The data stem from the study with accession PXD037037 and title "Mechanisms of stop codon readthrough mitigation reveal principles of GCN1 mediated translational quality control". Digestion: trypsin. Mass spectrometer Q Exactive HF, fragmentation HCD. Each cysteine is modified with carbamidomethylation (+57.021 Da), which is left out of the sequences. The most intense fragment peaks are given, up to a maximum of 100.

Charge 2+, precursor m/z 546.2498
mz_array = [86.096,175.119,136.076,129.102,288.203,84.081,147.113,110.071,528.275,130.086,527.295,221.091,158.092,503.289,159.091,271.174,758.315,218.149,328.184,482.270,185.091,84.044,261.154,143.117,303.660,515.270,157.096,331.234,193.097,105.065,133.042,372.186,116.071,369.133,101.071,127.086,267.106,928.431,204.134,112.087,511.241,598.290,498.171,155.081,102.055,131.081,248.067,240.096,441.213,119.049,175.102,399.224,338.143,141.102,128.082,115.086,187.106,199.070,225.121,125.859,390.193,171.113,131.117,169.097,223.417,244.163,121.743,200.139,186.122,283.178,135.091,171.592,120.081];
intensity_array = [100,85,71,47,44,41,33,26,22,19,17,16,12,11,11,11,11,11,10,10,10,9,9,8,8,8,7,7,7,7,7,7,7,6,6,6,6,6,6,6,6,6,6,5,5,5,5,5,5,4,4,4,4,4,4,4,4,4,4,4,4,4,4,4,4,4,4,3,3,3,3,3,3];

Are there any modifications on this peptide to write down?
The answer is no.

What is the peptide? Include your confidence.
YGICAHENK
Match probability: 99%
Close rivals: -

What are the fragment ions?
84.044 imm. E-H2O
84.081 imm. K-NH3
86.096 imm. L/I
102.055 imm. E
110.071 imm. H
129.102 y1-H2O+
130.086 y1-NH3+
133.042 imm. C(cam)
136.076 imm. Y
147.113 y1+
193.097 a2+
221.091 b2+
261.154 y2+
338.143 AHE internal
369.133 CAH internal
372.186 y3-H2O+
390.193 y3+
498.171 CAHE internal
598.290 y5+
758.315 y6+
928.431 y8+

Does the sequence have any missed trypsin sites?
There are none.

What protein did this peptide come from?
Palmitoyltransferase ZDHHC13 (ZDHHC13, Q8IUH4, Homo sapiens), residues 25 to 33.

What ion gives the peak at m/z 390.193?
Assignment for m/z 390.193: y3+, i.e. the last 3 residues (ENK), charge 1+.

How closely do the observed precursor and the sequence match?
Referenced to the computed m/z of 546.2506, the error is -1.4 ppm.